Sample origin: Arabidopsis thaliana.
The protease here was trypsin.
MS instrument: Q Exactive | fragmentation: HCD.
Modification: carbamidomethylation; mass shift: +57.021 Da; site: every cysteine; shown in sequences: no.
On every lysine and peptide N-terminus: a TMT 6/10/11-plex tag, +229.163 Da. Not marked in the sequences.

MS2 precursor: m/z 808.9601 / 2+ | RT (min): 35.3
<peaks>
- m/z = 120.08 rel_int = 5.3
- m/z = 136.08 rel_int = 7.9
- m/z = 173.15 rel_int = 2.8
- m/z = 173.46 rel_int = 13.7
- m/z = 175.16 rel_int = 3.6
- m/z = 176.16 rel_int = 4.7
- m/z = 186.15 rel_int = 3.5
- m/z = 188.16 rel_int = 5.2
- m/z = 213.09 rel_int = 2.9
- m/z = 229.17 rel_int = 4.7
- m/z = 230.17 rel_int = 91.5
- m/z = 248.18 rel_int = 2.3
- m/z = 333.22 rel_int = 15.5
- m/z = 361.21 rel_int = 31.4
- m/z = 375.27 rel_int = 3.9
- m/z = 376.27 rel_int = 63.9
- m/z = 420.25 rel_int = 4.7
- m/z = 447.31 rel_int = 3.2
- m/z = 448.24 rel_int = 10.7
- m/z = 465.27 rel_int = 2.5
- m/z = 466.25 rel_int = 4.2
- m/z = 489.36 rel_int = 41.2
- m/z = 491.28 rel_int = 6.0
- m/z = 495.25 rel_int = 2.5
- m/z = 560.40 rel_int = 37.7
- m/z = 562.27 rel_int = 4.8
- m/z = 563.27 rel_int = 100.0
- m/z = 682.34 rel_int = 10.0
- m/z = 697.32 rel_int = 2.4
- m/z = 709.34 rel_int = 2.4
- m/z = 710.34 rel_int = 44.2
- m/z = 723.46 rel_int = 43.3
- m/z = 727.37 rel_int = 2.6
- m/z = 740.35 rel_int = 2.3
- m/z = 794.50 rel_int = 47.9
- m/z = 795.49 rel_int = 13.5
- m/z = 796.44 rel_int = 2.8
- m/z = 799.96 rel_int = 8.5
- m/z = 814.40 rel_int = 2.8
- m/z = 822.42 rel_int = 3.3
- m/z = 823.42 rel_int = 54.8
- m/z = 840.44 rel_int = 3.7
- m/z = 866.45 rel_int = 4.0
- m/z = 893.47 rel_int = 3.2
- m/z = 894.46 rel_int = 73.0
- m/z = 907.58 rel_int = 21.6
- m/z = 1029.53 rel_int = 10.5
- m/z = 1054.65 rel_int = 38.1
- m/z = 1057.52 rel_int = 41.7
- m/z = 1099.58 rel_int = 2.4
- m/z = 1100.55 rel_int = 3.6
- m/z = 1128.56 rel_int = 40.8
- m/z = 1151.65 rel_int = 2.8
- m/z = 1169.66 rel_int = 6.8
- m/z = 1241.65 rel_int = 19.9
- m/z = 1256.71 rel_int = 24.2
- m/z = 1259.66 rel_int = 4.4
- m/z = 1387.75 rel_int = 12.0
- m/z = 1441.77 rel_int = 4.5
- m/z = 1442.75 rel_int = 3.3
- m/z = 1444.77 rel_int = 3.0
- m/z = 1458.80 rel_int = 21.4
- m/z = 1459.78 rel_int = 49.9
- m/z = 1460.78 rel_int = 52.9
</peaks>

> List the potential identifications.
MSDFLAYALK
Reliability: 0.99
Also possible: -

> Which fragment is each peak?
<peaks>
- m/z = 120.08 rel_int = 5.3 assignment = F immonium
- m/z = 136.08 rel_int = 7.9 assignment = Y immonium
- m/z = 173.15 rel_int = 2.8 assignment = n/a
- m/z = 173.46 rel_int = 13.7 assignment = n/a
- m/z = 175.16 rel_int = 3.6 assignment = n/a
- m/z = 176.16 rel_int = 4.7 assignment = n/a
- m/z = 186.15 rel_int = 3.5 assignment = n/a
- m/z = 188.16 rel_int = 5.2 assignment = n/a
- m/z = 213.09 rel_int = 2.9 assignment = n/a
- m/z = 229.17 rel_int = 4.7 assignment = n/a
- m/z = 230.17 rel_int = 91.5 assignment = tag ion
- m/z = 248.18 rel_int = 2.3 assignment = n/a
- m/z = 333.22 rel_int = 15.5 assignment = a1
- m/z = 361.21 rel_int = 31.4 assignment = b1
- m/z = 375.27 rel_int = 3.9 assignment = n/a
- m/z = 376.27 rel_int = 63.9 assignment = y1
- m/z = 420.25 rel_int = 4.7 assignment = a2
- m/z = 447.31 rel_int = 3.2 assignment = n/a
- m/z = 448.24 rel_int = 10.7 assignment = b2
- m/z = 465.27 rel_int = 2.5 assignment = n/a
- m/z = 466.25 rel_int = 4.2 assignment = n/a
- m/z = 489.36 rel_int = 41.2 assignment = y2
- m/z = 491.28 rel_int = 6.0 assignment = n/a
- m/z = 495.25 rel_int = 2.5 assignment = n/a
- m/z = 560.40 rel_int = 37.7 assignment = y3
- m/z = 562.27 rel_int = 4.8 assignment = n/a
- m/z = 563.27 rel_int = 100.0 assignment = b3
- m/z = 682.34 rel_int = 10.0 assignment = a4
- m/z = 697.32 rel_int = 2.4 assignment = n/a
- m/z = 709.34 rel_int = 2.4 assignment = n/a
- m/z = 710.34 rel_int = 44.2 assignment = b4
- m/z = 723.46 rel_int = 43.3 assignment = y4
- m/z = 727.37 rel_int = 2.6 assignment = n/a
- m/z = 740.35 rel_int = 2.3 assignment = n/a
- m/z = 794.50 rel_int = 47.9 assignment = y5
- m/z = 795.49 rel_int = 13.5 assignment = n/a
- m/z = 796.44 rel_int = 2.8 assignment = n/a
- m/z = 799.96 rel_int = 8.5 assignment = precursor-H2O 2+
- m/z = 814.40 rel_int = 2.8 assignment = n/a
- m/z = 822.42 rel_int = 3.3 assignment = n/a
- m/z = 823.42 rel_int = 54.8 assignment = b5
- m/z = 840.44 rel_int = 3.7 assignment = n/a
- m/z = 866.45 rel_int = 4.0 assignment = n/a
- m/z = 893.47 rel_int = 3.2 assignment = n/a
- m/z = 894.46 rel_int = 73.0 assignment = b6
- m/z = 907.58 rel_int = 21.6 assignment = y6
- m/z = 1029.53 rel_int = 10.5 assignment = a7
- m/z = 1054.65 rel_int = 38.1 assignment = y7
- m/z = 1057.52 rel_int = 41.7 assignment = b7
- m/z = 1099.58 rel_int = 2.4 assignment = n/a
- m/z = 1100.55 rel_int = 3.6 assignment = n/a
- m/z = 1128.56 rel_int = 40.8 assignment = b8
- m/z = 1151.65 rel_int = 2.8 assignment = n/a
- m/z = 1169.66 rel_int = 6.8 assignment = n/a
- m/z = 1241.65 rel_int = 19.9 assignment = b9
- m/z = 1256.71 rel_int = 24.2 assignment = y9
- m/z = 1259.66 rel_int = 4.4 assignment = n/a
- m/z = 1387.75 rel_int = 12.0 assignment = n/a
- m/z = 1441.77 rel_int = 4.5 assignment = n/a
- m/z = 1442.75 rel_int = 3.3 assignment = n/a
- m/z = 1444.77 rel_int = 3.0 assignment = n/a
- m/z = 1458.80 rel_int = 21.4 assignment = n/a
- m/z = 1459.78 rel_int = 49.9 assignment = n/a
- m/z = 1460.78 rel_int = 52.9 assignment = n/a
</peaks>

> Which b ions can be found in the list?
b1, b2, b3, b4, b5, b6, b7, b8 and b9.

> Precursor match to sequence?
Against the calculated m/z of 808.9597, the error is +0.4 ppm.